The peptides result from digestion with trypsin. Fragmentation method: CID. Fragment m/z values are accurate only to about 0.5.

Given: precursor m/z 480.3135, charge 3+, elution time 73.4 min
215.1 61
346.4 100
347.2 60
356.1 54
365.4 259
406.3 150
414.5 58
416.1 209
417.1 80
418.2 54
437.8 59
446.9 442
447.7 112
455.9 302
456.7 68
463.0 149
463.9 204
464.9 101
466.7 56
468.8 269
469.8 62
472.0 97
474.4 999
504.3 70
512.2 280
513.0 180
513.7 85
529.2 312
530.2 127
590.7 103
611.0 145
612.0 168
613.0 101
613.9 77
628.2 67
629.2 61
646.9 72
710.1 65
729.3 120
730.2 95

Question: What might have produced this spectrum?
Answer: LTVVPTVTVLGVIK
Probability correct: 0.99
Also possible: none close

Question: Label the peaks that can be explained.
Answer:
215.1: b2
365.4: y7^2
414.5: y8^2
416.1: y4
417.1: y4 iso1
446.9: b9-H2O^2
455.9: b9^2
474.4: precursor-H2O^3
512.2: b10^2 or y5-NH3
513.7: y10^2
529.2: y5
530.2: y5 iso1
590.7: b12^2
611.0: b6
628.2: y6
646.9: b13^2
710.1: b7
729.3: y7

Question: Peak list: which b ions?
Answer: b2, b6, b7, b9, b12 and b13.

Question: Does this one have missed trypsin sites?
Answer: Missed cleavages: none.

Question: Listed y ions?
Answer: y4, y5, y6, y7, y8 and y10.